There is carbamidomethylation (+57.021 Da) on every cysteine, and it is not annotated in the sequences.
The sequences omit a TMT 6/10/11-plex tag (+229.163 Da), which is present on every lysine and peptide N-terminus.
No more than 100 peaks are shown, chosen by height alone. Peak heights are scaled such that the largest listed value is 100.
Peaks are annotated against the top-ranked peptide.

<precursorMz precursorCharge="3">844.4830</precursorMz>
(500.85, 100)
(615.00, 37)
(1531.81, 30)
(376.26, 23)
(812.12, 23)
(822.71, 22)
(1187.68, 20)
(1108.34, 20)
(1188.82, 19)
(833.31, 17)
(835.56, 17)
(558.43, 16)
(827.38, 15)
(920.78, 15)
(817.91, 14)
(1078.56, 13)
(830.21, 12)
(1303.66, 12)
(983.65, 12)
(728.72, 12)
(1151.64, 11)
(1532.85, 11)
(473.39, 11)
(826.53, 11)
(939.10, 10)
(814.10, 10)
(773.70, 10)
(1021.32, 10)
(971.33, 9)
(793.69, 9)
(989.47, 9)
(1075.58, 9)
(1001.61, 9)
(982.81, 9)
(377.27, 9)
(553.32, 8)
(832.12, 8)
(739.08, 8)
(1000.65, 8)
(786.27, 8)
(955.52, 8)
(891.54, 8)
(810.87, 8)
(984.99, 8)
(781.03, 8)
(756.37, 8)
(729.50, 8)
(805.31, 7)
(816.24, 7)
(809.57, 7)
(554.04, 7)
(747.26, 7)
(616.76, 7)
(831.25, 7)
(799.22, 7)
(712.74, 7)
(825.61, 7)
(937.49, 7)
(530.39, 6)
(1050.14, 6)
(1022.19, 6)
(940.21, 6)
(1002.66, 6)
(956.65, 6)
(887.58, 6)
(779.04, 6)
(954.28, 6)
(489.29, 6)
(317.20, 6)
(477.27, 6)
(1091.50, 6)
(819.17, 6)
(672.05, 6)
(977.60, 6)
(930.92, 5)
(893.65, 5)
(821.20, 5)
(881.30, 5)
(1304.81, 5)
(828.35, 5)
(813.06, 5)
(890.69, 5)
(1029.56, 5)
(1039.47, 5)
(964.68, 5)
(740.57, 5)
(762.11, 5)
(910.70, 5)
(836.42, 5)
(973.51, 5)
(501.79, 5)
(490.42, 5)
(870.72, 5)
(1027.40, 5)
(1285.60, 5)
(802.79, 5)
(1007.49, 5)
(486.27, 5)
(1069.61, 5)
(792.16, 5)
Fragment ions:
317.20  b1
376.26  y1
473.39  y2
500.85  y5++
530.39  y3
558.43  y6++
615.00  y7++
739.08  y16+++
814.10  b13-H2O++
830.21  y11++
887.58  y4
939.10  y13++
982.81  y5-H2O
983.65  y5-NH3
1000.65  y5
1001.61  b14++
1021.32  b15-H2O++
1075.58  b8
1078.56  b16++
1108.34  y16++
1303.66  b10
1304.81  b10 M+1
1531.81  b12
1532.85  b12 M+1
Peptide matches: {"SPQISMSDIDLN[+0.9840]LKGPK": "secure"}
Modified residues: deamidation on N12; Molecular formula: C103[13C]12H194N23[15N]3O34S; Mass error: -0.5 ppm; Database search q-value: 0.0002; Species: Homo sapiens; Neutral mass: 2530.427 Da; Residues the ladder does not order: P2-I4, S5-M6, S7-D8, I9-D10

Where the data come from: Derived from Homo sapiens. Protease: trypsin. MS2 spectra: CID, acquired on Orbitrap Fusion. Fragment m/z values are accurate only to about 0.5.